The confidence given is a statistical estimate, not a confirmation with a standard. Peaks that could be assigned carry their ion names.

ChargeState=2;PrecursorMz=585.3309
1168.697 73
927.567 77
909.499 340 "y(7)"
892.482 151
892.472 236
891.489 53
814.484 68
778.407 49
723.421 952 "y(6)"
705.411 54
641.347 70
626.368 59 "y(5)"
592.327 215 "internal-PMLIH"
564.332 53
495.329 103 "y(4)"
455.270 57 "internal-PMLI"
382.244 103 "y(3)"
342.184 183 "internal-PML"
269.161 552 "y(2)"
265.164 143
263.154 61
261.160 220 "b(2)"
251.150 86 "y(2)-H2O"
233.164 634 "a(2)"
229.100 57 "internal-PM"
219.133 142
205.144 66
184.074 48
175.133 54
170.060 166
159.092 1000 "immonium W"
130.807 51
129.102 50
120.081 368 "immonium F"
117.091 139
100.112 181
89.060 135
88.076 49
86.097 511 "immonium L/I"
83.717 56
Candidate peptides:
1. FIWPMLIHI: 99%
Mods: none
Chemical formula: C60H88N12O10S
Monoisotopic mass: 1168.6467 Da
Bonds covered: 6 of 8
Source protein: ATP-dependent RNA helicase DDX42 (DDX42, Q86XP3)
Location: 307-315
Neutral mass: 1168.647 Da

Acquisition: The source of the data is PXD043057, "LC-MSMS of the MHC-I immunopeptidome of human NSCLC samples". Sample source (organism): Homo sapiens. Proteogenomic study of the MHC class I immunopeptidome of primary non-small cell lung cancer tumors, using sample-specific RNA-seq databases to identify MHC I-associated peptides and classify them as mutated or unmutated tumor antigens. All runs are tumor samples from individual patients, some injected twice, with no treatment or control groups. Sample conditions: material: lung tumor tissue; clinical group: non-small cell lung carcinoma; extract: MHC class I immunoprecipitation (W6/32), eluted peptides. A protease was not used on the sample before the peptides were measured. Spectra were acquired on orbitrap.